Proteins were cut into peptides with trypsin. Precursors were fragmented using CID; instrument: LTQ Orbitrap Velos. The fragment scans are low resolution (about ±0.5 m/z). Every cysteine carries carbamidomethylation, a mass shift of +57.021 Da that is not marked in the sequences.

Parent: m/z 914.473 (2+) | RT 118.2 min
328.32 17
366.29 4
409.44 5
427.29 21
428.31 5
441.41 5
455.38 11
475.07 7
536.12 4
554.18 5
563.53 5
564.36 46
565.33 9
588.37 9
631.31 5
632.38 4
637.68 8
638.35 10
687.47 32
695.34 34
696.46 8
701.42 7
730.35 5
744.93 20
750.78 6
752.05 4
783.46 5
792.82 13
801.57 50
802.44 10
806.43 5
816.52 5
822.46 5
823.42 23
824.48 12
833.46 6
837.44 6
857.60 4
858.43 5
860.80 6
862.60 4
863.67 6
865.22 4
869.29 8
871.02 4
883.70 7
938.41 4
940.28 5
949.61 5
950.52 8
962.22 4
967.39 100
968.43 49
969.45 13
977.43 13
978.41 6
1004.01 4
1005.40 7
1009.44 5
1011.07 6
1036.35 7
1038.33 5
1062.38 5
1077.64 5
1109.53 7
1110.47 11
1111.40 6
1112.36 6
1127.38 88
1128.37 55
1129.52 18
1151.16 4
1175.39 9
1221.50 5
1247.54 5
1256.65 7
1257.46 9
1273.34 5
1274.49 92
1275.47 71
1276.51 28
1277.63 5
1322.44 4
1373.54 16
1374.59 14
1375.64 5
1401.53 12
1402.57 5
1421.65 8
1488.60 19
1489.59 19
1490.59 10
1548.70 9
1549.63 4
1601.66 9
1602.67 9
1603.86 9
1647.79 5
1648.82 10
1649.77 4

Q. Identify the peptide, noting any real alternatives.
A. LILDVFCGSQMHFVR[Label:13C(6)]
Certainty: 99%

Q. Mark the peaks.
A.
- y3, 427.29
- y3 isotope, 428.31
- b4 or y7++, 455.38
- b5, 554.18
- y4 or y9++, 564.36
- y10++, 637.68
- y11++, 687.47
- y5, 695.34
- y5 isotope, 696.46
- b6, 701.42
- y12++, 744.93
- y13++, 801.57
- y6, 823.42
- y6 isotope, 824.48
- y8, 967.39
- y8 isotope, 968.43
- a9, 977.43
- b9, 1005.40
- y9-NH3, 1110.47
- y9-NH3 isotope, 1111.40
- y9, 1127.38
- y9 isotope, 1128.37
- b11-NH3, 1247.54
- y10-NH3, 1257.46
- y10, 1274.49
- y10 isotope, 1275.47
- y11, 1373.54
- y11 isotope, 1374.59
- b12, 1401.53
- b12 isotope, 1402.57
- y12, 1488.60
- y12 isotope, 1489.59
- b13, 1548.70
- b13 isotope, 1549.63
- y13, 1601.66
- y13 isotope, 1602.67
- b14, 1647.79